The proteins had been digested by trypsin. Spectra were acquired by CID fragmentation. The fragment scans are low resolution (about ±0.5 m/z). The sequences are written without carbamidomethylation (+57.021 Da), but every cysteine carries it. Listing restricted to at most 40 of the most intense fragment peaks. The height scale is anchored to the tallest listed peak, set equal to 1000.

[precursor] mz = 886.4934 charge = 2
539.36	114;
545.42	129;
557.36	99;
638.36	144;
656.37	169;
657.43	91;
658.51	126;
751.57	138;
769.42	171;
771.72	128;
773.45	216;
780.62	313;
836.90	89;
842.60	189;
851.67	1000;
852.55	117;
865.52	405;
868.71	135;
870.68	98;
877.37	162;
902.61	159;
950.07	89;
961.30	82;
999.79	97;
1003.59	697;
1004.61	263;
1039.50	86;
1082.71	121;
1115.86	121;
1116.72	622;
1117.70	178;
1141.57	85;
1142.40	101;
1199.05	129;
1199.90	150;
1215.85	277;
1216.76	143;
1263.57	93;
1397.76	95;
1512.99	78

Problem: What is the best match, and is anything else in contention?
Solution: VLTGGEVITEDLGLDLK
Reliability: 99%

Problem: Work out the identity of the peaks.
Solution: y5 = 545.42 | y6 +L = 658.51 | y7 +D = 773.45 | y8 +E = 902.61 | y9 +T = 1003.59 | y10 +I = 1116.72 | y11 +V = 1215.85 | y15++ = 780.62 | b6 = 557.36 | b7 +V = 656.37 | b8 +I = 769.42 | b9 +T = 870.68 | b14 = 1397.76 | b15 +D = 1512.99 | b6-H2O = 539.36 | b7-H2O = 638.36 | b8-H2O = 751.57 | a9 = 842.60 | parent-H2O++ = 877.37 | b7 iso1 = 657.43 | y9 iso1 = 1004.61 | y10 iso1 = 1117.70 | y11 iso1 = 1216.76

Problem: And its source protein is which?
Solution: Chaperonin GroEL (groEL, P28598), residues 292 to 308.

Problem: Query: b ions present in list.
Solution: b6, b7, b8, b9, b14 and b15.

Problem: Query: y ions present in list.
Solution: y5, y6, y7, y8, y9, y10, y11 and y15.